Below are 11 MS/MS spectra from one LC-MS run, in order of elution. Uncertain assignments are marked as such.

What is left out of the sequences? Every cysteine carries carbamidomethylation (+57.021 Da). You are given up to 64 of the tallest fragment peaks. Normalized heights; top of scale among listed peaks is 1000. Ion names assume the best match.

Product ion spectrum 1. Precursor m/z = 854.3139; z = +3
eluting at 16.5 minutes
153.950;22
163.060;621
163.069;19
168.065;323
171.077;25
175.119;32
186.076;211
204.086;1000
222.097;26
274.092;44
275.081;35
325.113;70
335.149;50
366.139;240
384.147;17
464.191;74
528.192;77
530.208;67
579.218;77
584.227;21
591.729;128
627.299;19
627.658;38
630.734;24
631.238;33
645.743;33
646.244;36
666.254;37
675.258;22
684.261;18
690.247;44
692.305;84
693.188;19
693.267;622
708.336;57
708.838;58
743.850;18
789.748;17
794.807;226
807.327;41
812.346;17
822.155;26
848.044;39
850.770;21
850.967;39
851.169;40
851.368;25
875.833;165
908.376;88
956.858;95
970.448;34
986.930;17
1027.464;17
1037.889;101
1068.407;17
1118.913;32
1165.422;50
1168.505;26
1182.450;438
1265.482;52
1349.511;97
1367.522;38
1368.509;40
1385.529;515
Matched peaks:
mz,ion
168.065,oxonium HexNAc-2H2O
175.119,y1
186.076,oxonium HexNAc-H2O
204.086,oxonium HexNAc
275.081,b2
335.149,y2
366.139,oxonium HexHexNAc
464.191,y3
528.192,oxonium Hex2HexNAc
530.208,Y2^3
579.218,y4
584.227,Y3^3
591.729,Y0^2
692.305,y5
693.267,Y1^2
794.807,Y2^2
807.327,y6
875.833,Y3^2
908.376,y7
956.858,Y4^2
1037.889,Y5^2
1068.407,y8
1182.450,Y0
1385.529,Y1
Ranked matches: {"N[Glycan:HexNAc2Hex6]CTDIDECR": "90%"}

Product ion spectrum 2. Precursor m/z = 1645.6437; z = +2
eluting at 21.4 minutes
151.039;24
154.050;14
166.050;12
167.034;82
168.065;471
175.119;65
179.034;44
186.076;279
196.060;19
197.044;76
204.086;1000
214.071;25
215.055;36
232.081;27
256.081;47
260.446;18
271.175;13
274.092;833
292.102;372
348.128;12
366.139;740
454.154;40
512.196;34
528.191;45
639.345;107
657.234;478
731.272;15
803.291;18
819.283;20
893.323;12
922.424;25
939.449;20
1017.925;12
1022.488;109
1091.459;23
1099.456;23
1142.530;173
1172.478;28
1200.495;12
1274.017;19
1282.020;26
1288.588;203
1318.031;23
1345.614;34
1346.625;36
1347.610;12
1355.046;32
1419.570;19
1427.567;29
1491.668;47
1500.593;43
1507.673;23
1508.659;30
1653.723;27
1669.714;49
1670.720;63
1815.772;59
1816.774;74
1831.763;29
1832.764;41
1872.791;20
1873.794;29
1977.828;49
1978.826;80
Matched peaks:
mz,ion
168.065,oxonium HexNAc-2H2O
175.119,y1
186.076,oxonium HexNAc-H2O
204.086,oxonium HexNAc
271.175,y2-17
274.092,oxonium NeuAc-H2O
292.102,oxonium NeuAc
366.139,oxonium HexHexNAc
512.196,oxonium HexHexNAcFuc
528.191,oxonium Hex2HexNAc
639.345,y5
657.234,oxonium HexHexNAcNeuAc
939.449,Y0
1142.530,Y1
1288.588,Y1+Fuc
1345.614,Y2
1346.625,Y2 iso1
1491.668,Y2+Fuc
1507.673,Y3
1669.714,Y4
1670.720,Y4 iso1
1831.763,Y5
1832.764,Y5 iso1
Ranked matches: {"AN[Glycan:HexNAc4Hex5Fuc1NeuAc2]DTSYIR": "90%"}

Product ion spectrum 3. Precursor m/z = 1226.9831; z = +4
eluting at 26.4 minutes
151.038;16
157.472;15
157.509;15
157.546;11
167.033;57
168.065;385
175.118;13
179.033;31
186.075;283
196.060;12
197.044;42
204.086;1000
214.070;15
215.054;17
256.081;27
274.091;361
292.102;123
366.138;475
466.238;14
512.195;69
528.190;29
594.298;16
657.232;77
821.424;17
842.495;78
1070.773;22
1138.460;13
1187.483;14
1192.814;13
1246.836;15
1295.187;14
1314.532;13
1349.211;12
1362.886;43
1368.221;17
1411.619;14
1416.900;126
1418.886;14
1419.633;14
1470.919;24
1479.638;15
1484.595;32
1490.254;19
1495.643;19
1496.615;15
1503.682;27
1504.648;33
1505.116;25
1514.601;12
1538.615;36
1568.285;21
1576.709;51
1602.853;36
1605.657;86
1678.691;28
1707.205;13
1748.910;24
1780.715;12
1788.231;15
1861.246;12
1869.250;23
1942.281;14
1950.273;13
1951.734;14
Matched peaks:
mz,ion
168.065,oxonium HexNAc-2H2O
175.118,y1
186.075,oxonium HexNAc-H2O
204.086,oxonium HexNAc
274.091,oxonium NeuAc-H2O
292.102,oxonium NeuAc
366.138,oxonium HexHexNAc
466.238,y4
512.195,oxonium HexHexNAcFuc
528.190,oxonium Hex2HexNAc
594.298,y5
657.232,oxonium HexHexNAcNeuAc
821.424,y7
1070.773,Y1^3
1138.460,Y2^3
1419.633,y12
1605.657,Y1^2
1678.691,Y1+Fuc^2
1707.205,Y2^2
1788.231,Y3^2
1869.250,Y4^2
1950.273,Y5^2
Ranked matches: {"DVDECALGTHN[Glycan:HexNAc4Hex4Fuc1NeuAc1]CSEAETCHNIQGSFR": "90%"}

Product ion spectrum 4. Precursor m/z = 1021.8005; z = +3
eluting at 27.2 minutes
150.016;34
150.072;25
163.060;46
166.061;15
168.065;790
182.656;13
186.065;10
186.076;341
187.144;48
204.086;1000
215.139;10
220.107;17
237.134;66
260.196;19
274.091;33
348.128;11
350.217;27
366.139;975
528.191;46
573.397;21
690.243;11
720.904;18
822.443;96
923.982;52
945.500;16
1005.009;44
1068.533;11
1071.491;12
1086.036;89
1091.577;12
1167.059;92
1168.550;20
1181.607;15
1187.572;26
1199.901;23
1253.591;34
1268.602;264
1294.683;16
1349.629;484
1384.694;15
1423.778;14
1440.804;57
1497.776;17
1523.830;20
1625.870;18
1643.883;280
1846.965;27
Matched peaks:
mz,ion
168.065,oxonium HexNAc-2H2O
186.076,oxonium HexNAc-H2O
187.144,y3^2
204.086,oxonium HexNAc
237.134,b2
260.196,y2
350.217,b3
366.139,oxonium HexHexNAc
528.191,oxonium Hex2HexNAc
573.397,y5
720.904,Y0^2
822.443,Y1^2
923.982,Y2^2
1005.009,Y3^2
1068.533,b10
1086.036,Y4^2
1091.577,y10
1167.059,Y5^2
1181.607,b11
1294.683,b12
1440.804,Y0
1643.883,Y1
1846.965,Y2
Ranked matches: {"VHIN[Glycan:HexNAc4Hex5]TTSDSILLK": "90%"}

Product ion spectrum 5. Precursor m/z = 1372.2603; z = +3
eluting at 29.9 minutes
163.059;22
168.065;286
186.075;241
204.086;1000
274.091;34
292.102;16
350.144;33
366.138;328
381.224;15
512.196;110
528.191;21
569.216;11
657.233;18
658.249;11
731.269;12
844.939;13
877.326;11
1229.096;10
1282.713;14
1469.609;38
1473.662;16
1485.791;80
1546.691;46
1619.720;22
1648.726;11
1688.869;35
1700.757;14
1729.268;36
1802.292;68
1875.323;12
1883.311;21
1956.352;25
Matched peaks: no ion series assigned
Ranked matches: not identified

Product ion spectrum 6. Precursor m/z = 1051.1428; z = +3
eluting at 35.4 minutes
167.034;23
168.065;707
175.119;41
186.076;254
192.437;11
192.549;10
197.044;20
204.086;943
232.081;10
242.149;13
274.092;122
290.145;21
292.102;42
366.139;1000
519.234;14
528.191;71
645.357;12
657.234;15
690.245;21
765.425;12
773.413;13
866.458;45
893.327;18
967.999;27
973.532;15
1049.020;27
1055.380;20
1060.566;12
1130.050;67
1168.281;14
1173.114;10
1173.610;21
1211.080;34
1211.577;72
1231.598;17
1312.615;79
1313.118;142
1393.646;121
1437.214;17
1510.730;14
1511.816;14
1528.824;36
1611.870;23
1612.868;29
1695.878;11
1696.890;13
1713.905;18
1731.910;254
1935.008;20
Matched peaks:
mz,ion
168.065,oxonium HexNAc-2H2O
175.119,y1
186.076,oxonium HexNAc-H2O
204.086,oxonium HexNAc
242.149,b3
290.145,y2
366.139,oxonium HexHexNAc
528.191,oxonium Hex2HexNAc
645.357,y5
773.413,y6
967.999,Y2^2
973.532,y8
1049.020,Y3^2
1060.566,y9
1130.050,Y4^2
1211.080,Y5^2
1211.577,Y5^2 iso1
1528.824,Y0
1731.910,Y1
Ranked matches: {"LGALNSSLQLLEDR plus an N-glycan near 1623 Da; its composition is open": "90%"}

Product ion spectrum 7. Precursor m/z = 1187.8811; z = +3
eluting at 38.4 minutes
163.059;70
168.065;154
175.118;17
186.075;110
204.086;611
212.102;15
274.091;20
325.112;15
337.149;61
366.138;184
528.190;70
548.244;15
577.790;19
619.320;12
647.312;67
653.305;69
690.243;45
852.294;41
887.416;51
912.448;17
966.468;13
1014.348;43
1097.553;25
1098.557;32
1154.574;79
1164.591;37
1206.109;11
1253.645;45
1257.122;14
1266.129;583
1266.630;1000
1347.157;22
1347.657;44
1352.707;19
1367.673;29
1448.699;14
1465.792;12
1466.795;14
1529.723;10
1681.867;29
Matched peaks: no ion series assigned
Ranked matches: unknown

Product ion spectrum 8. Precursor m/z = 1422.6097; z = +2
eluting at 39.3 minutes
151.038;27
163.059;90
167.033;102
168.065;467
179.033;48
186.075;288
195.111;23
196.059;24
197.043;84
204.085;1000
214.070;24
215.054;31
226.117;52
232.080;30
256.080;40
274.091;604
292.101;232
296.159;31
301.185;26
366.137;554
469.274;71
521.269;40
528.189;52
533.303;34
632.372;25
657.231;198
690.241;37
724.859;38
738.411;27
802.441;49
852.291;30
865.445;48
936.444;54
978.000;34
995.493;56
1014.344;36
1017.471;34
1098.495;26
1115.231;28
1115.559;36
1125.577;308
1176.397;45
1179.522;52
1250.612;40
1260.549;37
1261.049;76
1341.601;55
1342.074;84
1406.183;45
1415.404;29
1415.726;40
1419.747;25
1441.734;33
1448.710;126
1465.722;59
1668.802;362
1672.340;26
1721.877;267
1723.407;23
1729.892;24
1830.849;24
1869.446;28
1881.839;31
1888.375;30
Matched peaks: no ion series assigned
Ranked matches: unidentified

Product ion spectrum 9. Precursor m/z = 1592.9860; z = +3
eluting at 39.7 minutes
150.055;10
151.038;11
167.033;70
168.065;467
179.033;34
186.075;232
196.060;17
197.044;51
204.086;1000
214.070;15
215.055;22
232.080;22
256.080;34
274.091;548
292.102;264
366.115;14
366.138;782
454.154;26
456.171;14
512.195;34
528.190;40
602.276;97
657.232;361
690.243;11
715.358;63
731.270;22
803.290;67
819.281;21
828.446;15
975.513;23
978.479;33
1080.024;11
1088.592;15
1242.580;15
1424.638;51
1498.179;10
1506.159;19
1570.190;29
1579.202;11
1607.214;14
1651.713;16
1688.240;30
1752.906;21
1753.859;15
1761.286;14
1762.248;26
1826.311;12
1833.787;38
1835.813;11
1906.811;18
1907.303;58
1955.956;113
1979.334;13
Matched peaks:
mz,ion
168.065,oxonium HexNAc-2H2O
186.075,oxonium HexNAc-H2O
204.086,oxonium HexNAc
274.091,oxonium NeuAc-H2O
292.102,oxonium NeuAc
366.138,oxonium HexHexNAc
456.171,int(PDQD)
512.195,oxonium HexHexNAcFuc
528.190,oxonium Hex2HexNAc
602.276,y5
657.232,oxonium HexHexNAcNeuAc
715.358,y6
828.446,y7
975.513,y8
978.479,Y1^2
1080.024,Y2^2
1088.592,y9
1752.906,Y0
1955.956,Y1
Ranked matches: {"YTGNASALFILPDQDK with an N-glycan of about 3024 Da, composition not settled": "90%"}

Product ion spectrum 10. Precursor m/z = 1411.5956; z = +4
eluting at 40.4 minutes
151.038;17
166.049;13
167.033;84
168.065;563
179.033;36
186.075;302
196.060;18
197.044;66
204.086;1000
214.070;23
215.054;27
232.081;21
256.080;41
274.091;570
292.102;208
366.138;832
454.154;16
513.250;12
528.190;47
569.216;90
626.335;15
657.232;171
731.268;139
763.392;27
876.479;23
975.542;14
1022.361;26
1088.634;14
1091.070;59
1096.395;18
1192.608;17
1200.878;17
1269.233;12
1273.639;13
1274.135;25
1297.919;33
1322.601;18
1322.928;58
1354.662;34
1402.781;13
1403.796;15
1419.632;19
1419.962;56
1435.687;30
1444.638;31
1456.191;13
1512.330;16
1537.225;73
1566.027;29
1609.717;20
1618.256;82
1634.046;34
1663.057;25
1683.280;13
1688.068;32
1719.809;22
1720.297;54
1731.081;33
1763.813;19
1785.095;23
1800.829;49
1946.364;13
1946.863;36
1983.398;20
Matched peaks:
mz,ion
168.065,oxonium HexNAc-2H2O
186.075,oxonium HexNAc-H2O
204.086,oxonium HexNAc
274.091,oxonium NeuAc-H2O
292.102,oxonium NeuAc
366.138,oxonium HexHexNAc
513.250,y4
528.190,oxonium Hex2HexNAc
626.335,y5
657.232,oxonium HexHexNAcNeuAc
763.392,y6
876.479,y7
975.542,y8
1088.634,y9
1091.070,Y1^2
1192.608,Y2^2
1273.639,Y3^2
1274.135,Y3^2 iso1
1354.662,Y4^2
1402.781,y12
1403.796,y12 iso1
1435.687,Y5^2
Ranked matches: {"NSFNISNLLVLHLSHNR carrying about 3664 Da of N-glycan of unsettled composition, taking the precursor as the M+1 isotope peak": "90%"}

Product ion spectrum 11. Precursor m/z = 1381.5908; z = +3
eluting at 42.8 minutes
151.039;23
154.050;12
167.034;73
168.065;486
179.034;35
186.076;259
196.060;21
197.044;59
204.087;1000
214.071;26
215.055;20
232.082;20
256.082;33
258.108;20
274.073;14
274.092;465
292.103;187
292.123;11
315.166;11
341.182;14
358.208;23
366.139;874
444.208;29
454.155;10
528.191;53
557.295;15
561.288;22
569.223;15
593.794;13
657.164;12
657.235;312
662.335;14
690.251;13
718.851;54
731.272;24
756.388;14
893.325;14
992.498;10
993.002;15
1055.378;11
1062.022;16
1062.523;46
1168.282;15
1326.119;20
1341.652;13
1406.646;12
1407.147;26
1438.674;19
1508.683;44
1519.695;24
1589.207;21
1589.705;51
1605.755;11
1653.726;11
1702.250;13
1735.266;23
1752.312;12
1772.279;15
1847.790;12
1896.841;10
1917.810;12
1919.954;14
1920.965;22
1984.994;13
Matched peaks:
mz,ion
168.065,oxonium HexNAc-2H2O
186.076,oxonium HexNAc-H2O
204.087,oxonium HexNAc
258.108,int(QE)
315.166,b3
341.182,y3-17
358.208,y3
366.139,oxonium HexHexNAc
444.208,b4
528.191,oxonium Hex2HexNAc
557.295,b5
756.388,b7
1062.022,Y1^2
1406.646,Y5^2
1407.147,Y5^2 iso1
1919.954,Y0
1920.965,Y0 iso1
Ranked matches: {"SVQEIQATFFYFTPNK with an N-glycan of about 2223 Da, composition not settled": "90%"}

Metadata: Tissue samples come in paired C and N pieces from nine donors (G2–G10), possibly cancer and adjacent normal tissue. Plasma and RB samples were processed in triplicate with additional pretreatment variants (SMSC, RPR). Enzyme used for proteolysis: trypsin. How were the ions fragmented? By HCD.